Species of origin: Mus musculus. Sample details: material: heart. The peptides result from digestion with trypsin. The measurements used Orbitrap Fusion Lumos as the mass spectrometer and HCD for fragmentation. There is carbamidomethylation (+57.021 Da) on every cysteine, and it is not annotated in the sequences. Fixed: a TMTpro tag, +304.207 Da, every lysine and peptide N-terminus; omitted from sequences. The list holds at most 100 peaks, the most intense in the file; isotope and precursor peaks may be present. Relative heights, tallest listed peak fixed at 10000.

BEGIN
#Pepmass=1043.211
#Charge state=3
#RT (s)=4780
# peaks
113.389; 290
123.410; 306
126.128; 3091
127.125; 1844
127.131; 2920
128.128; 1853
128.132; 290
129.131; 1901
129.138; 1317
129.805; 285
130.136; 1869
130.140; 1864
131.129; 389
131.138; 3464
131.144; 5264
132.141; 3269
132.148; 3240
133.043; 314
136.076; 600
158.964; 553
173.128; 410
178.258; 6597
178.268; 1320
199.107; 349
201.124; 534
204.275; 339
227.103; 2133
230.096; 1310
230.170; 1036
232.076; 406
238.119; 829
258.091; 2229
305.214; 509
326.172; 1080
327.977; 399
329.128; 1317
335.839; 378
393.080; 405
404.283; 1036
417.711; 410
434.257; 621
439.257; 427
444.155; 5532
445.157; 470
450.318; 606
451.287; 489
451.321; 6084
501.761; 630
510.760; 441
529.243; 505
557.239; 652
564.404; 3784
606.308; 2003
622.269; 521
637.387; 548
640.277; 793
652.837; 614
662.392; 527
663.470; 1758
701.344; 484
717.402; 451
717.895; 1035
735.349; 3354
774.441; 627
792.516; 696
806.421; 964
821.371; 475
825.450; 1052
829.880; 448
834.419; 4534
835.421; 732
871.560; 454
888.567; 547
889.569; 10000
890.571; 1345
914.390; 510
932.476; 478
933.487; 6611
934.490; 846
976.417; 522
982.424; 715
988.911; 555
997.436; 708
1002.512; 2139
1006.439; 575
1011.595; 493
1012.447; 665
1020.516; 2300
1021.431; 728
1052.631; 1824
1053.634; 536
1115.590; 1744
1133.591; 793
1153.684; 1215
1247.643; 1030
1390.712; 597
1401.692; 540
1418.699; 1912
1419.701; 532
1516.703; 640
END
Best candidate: EGDEVVSINGNPCADLTYPEVIK (confidence 99%)
Explained intensity: 77%; Bonds covered: 15 of 22; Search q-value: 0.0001; From protein: Synaptopodin-2 (Synpo2, Q91YE8); Species: Mus musculus; Residues whose order the peaks leave open: G2-D3, I8-N9, G10-N11, P12-L16
Peak annotations: 451.321 is y1 | 564.404 is y2 | 663.470 is y3 | 792.516 is y4 | 889.569 is y5 | 1052.631 is y6 | 1153.684 is y7 | 434.257 is b1 | 606.308 is b3 | 735.349 is b4 | 834.419 is b5 | 933.487 is b6 | 1020.516 is b7 | 1247.643 is b9 | 1418.699 is b11 | 871.560 is y5-18 | 932.476 is y14-17(2+) | 1002.512 is b7-18 | 1115.590 is b8-18 | 1401.692 is b11-17 | 806.421 is a5 | 1390.712 is a11 | 173.128 is int SI-28 | 199.107 is int PE-28 | 201.124 is int SI | 227.103 is int PE | 230.096 is int PC-28 | 232.076 is int CA | 258.091 is int PC | 326.172 is int PEV | 329.128 is int PCA | 439.257 is int PEVI | 444.155 is int PCAD | 557.239 is int PCADL | 133.043 is immonium C(cam) | 136.076 is immonium Y | 305.214 is whole tag | 126.128 is reporter ion | 127.125 is reporter ion | 127.131 is reporter ion | 128.128 is reporter ion | 128.132 is reporter ion | 129.131 is reporter ion | 129.138 is reporter ion | 130.136 is reporter ion | 130.140 is reporter ion | 131.138 is reporter ion | 131.144 is reporter ion | 132.141 is reporter ion | 132.148 is reporter ion | 445.157 is int PCAD+i | 835.421 is b5+i | 890.571 is y5+i | 934.490 is b6+i | 1053.634 is y6+i | 1419.701 is b11+i